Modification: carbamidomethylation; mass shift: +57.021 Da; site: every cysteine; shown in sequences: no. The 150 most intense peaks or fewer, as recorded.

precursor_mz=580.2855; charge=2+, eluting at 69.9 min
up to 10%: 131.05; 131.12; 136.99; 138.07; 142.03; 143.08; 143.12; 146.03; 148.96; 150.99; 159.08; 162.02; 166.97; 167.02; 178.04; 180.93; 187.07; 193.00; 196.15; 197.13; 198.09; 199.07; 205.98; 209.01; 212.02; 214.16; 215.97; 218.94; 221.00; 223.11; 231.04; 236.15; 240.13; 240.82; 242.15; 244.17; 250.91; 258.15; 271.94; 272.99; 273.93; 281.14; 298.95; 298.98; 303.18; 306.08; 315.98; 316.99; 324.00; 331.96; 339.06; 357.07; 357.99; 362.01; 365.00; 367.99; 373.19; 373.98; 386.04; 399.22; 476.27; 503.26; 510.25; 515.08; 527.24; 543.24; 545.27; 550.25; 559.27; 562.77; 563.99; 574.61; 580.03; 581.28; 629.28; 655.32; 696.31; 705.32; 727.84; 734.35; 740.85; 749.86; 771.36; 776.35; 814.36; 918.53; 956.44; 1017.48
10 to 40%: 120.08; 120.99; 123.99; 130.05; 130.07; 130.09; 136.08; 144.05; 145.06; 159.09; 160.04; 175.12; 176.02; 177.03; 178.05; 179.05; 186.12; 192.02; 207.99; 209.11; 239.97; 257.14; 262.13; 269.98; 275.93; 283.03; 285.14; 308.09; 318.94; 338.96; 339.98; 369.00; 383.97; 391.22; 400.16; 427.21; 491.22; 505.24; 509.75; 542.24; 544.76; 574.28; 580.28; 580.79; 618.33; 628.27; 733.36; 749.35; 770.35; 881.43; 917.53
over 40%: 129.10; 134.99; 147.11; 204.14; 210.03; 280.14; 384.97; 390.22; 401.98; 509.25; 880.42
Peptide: AAHFDIDWGK (secure)
Molecular formula: C54H74N14O15
Monoisotopic mass: 1158.5458 Da
Matched intensity: 43%
Organism: Homo sapiens
Precursor neutral mass: 1158.556 Da
Order taken from the database: none
Peak assignments:
Imm-F 120.08
y1-H2O 129.10
y1-NH3 130.09
b2 143.08
y1 147.11
Imm-W 159.09
y2-H2O 186.12
y2 204.14
b3-H2O 262.13
b3 280.14
b3 M+1 281.14
y3-NH3 373.19
y3 390.22
y3 M+1 391.22
a4 399.22
internal HFD 400.16
b4 427.21
internal FDID 491.22
y4 505.24
y8²⁺ 509.25
y8²⁺ M+1 509.75
y8²⁺ M+2 510.25
b5 542.24
b5 M+1 543.24
y9²⁺ 544.76
y9²⁺ M+1 545.27
parent²⁺ 580.28
y5 618.33
b6 655.32
y6 733.36
b7 770.35
b7 M+1 771.36
y7 880.42
y7 M+1 881.43
b8 956.44
y8 1017.48

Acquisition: The analysed material came from Homo sapiens. Sample details: strain: HEK293; material: cells; method: affinity purification LC-MS/MS, Q Exactive. The peptides come from proteins digested with trypsin. Method used for fragmentation: HCD.